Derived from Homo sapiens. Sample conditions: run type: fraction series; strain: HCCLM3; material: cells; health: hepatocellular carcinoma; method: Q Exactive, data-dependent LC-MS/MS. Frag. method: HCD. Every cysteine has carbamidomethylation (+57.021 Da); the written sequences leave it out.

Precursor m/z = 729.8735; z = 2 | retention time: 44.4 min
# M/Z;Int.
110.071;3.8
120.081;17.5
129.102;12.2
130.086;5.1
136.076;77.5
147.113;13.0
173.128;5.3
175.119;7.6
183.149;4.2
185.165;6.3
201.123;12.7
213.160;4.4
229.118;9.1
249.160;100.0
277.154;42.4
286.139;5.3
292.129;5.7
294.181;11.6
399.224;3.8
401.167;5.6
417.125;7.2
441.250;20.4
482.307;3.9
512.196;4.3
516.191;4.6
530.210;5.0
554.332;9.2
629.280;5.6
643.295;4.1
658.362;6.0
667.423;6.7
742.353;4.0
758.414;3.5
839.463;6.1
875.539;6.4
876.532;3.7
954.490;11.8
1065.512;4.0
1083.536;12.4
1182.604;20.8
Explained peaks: 147.113 y(1), 294.181 y(2), 441.250 y(3), 554.332 y(4), 667.423 y(5), 839.463 y(7), 954.490 y(8), 1083.536 y(9), 1182.604 y(10), 277.154 b(2), 129.102 y(1)-H2O, 130.086 y(1)-NH3, 249.160 a(2), 185.165 int(IV-CO), 201.123 int(VE-CO), 213.160 int(IV), 229.118 int(VE), 286.139 int(GDI), 399.224 int(GDII), 401.167 int(VEDG), 417.125 int(EDGD), 120.081 imm(F), 136.076 imm(Y)
First choice: YIVEDGDIIFFK
How sure: fairly confident, 90%
Modified residues: none; Elemental formula: C71H103N13O20; Mass error: -8.1 ppm; Bonds covered: 9 of 11; Source protein: Obg-like ATPase 1 (OLA1, Q9NTK5); Organism: Homo sapiens